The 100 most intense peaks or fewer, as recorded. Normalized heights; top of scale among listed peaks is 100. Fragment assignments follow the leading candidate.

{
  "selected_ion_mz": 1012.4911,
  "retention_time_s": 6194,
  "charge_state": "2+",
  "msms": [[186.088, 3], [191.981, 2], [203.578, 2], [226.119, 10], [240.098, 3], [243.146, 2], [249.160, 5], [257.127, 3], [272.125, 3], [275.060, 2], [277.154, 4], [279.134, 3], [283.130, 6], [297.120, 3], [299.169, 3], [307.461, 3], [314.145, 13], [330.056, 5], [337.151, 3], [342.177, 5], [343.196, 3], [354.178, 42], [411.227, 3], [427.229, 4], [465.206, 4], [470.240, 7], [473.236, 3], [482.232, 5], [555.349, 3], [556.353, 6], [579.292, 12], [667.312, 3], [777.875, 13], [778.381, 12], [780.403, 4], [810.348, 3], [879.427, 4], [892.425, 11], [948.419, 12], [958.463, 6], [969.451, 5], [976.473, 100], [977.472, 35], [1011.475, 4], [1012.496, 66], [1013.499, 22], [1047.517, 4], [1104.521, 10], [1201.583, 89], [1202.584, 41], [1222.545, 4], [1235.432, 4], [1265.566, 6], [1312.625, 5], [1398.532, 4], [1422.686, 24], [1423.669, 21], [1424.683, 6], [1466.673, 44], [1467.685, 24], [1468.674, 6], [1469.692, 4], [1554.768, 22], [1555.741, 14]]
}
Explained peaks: 411.23 y3 +YTK, 879.43 y7, 976.47 y8 +P, 1047.52 y9 +A, 1104.52 y10 +G, 1201.58 y11 +P, 1554.77 y14 +PQQ, 777.88 y14²⁺, 342.18 b3 +(carb)-IGQ, 470.24 b4 +Q, 958.46 y8-H2O, 1312.63 y12-NH3, 1012.50 prec²⁺, 186.09 int(GQ), 226.12 int(QP), 257.13 int(QQ), 314.15 int(GQQ), 354.18 int(QQP), 579.29 int(PQQPGA), 778.38 y14²⁺+i, 977.47 y8+i, 1202.58 y11+i
First choice: (carb)-IGQQPQQPGAPPQQDYTK (probable)
Mods: carbamylation on the N-terminus
Monoisotopic mass: 2022.9759 Da
Matched intensity: 63%
Bond coverage: 8 of 17
From protein: Far upstream element-binding protein 2 (KHSRP, Q92945)
Species: Homo sapiens

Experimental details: Sample origin: Homo sapiens. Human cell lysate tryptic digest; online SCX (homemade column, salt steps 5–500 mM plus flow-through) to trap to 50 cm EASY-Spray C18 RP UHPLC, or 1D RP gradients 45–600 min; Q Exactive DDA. Experimental condition: run type: fraction series; material: cell lysate tryptic digest; method: 2D SCX-RP UHPLC-MS/MS, long gradients; fraction: SCX flow-through. Proteins were subjected to digestion with trypsin. The peptide ions were fragmented by HCD.